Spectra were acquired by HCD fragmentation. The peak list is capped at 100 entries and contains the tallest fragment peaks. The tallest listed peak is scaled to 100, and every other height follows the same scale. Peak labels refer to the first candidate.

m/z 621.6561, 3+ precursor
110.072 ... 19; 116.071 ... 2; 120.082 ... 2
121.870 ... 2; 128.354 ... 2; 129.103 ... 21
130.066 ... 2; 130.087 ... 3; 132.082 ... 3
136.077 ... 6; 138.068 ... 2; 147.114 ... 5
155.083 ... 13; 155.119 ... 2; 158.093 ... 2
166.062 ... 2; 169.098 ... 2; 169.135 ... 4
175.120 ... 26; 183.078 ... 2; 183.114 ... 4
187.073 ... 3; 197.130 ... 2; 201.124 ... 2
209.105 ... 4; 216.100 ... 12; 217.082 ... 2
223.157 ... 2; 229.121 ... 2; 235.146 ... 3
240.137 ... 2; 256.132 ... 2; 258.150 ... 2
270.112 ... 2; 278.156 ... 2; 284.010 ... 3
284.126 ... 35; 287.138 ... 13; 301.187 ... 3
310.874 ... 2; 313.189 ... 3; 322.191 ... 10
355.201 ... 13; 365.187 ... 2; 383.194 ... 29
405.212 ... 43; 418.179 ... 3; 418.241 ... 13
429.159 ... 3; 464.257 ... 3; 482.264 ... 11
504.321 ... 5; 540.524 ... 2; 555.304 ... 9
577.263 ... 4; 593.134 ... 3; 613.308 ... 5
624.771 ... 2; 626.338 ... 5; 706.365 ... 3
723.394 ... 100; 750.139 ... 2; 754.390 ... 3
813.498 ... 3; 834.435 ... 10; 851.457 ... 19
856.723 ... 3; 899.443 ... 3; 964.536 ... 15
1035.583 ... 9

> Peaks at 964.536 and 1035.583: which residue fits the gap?
Measured gap 71.047 versus residue mass 71.037: a match to alanine (A).

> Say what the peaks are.
175.120: y1
418.241: y4
555.304: y5
278.156: y5 2+
626.338: y6
723.394: y7
851.457: y8
964.536: y9
1035.583: y10
155.083: b2
284.126: b3
383.194: b4
482.264: b5
613.308: b6
899.443: b9
158.093: y1-NH3
706.365: y7-NH3
834.435: y8-NH3
365.187: b4-H2O
464.257: b5-H2O
256.132: a3
355.201: a4
169.098: internal-PA
187.073: internal-GE
201.124: internal-EV-CO
209.105: internal-AH
216.100: internal-SQ
229.121: internal-EV
287.138: internal-SQA
313.189: internal-QAI
418.179: internal-MSQA
110.072: H immonium

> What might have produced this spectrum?
PGEVVMSQAIQPAHATAR
Estimated confidence: fairly confident
Runners-up: none close